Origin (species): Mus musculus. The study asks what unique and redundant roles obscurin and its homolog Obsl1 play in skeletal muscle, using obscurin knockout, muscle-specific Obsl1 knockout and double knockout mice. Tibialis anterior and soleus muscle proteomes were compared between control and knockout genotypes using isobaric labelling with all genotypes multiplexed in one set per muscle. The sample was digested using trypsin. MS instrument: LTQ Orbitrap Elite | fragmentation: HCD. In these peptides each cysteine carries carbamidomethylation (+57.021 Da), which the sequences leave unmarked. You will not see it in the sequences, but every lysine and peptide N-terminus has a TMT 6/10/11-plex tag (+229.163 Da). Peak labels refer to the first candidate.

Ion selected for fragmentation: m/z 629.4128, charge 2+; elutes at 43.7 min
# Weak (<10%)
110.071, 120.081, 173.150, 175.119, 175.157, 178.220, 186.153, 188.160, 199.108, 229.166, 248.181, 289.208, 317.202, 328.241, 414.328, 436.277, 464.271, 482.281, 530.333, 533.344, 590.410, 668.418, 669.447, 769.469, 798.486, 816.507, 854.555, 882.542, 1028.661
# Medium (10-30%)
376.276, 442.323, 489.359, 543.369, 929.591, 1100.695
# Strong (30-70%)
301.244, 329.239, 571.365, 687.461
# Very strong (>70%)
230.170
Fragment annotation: 376.276 is y1 +K | 489.359 is y2 +L | 590.410 is y3 +T | 687.461 is y4 +P | 816.507 is y5 +E | 929.591 is y6 +L | 329.239 is b1 +V | 442.323 is b2 +L | 571.365 is b3 +E | 668.418 is b4 +P | 769.469 is b5 +T | 882.542 is b6 +L | 669.447 is y4-H2O | 798.486 is y5-H2O | 301.244 is a1 | 414.328 is a2 | 543.369 is a3 | 854.555 is a6 | 199.108 is internal-PT | 230.170 is tag ion
ID: VLEPTLK
Estimated confidence: 0.99
Mods: only the fixed ones
Molecular formula: C53[13C]8H106N10[15N]2O15
Monoisotopic mass: 1256.8110 Da
Precursor error: +0.1 ppm
Explained intensity: 78%
Backbone bonds with an ion: 6 of 6
Protein match: Vitamin D-binding protein (Gc, P21614)
Species: Mus musculus
Neutral mass: 1256.811 Da